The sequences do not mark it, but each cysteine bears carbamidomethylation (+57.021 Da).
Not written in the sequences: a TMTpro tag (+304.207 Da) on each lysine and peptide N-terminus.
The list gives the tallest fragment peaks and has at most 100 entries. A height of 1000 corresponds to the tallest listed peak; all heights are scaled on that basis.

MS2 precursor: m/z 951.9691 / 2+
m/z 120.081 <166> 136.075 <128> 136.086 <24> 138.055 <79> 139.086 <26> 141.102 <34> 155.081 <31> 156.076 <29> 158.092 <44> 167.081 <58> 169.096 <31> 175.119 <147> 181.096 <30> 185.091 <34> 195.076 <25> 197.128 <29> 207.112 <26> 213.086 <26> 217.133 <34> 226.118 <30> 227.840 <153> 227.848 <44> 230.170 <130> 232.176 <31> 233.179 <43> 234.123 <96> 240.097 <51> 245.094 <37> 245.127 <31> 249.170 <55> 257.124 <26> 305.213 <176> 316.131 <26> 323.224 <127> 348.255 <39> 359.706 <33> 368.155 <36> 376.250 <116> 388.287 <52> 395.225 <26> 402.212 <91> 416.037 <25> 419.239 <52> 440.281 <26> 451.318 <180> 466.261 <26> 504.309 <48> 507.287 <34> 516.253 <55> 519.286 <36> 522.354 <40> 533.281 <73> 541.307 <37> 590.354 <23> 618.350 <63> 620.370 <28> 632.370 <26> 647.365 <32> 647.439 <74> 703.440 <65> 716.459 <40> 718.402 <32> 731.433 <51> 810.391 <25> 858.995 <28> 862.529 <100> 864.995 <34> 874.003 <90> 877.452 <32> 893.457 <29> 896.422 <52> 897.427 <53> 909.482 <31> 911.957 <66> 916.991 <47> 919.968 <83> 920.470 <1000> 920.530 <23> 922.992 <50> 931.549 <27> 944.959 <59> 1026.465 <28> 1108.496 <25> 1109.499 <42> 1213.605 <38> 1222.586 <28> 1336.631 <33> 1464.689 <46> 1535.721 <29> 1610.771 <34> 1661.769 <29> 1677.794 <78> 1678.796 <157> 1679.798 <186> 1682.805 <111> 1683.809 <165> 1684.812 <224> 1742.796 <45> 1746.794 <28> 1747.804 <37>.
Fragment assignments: 120.081 is immonium F | 158.092 is y1-17 | 175.119 is y1 | 305.213 is cleaved tag | 348.255 is a1 | 376.250 is b1 | 402.212 is y3-17 | 419.239 is y3 | 504.309 is b2 | 516.253 is y4-17 | 533.281 is y4 | 590.354 is a3 | 618.350 is b3 | 703.440 is a4 | 731.433 is b4 | 896.422 is y7 | 897.427 is y7 iso1 | 919.968 is p-64^2 | 1108.496 is y9-64
Plausible peptides:
1. AQNIM(+15.99)ESFENPFR (confidence 99%)
Mods: oxidation on M5; Molecular formula: C77[13C]7H128N20[15N]2O26S; Calculated mass: 1901.9266 Da; Cleavages seen: 8 of 12; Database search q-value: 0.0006; Protein match: Exosome complex component 10 (EXOSC10, Q01780); Location: 681-693

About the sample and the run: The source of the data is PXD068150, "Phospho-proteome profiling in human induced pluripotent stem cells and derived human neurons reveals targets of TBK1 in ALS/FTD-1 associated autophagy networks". Species: Homo sapiens. Conditions of this sample: method: TMTpro 18-plex, Orbitrap HCD MS2. The proteins underwent trypsin digestion. Fragmentation was carried out by HCD.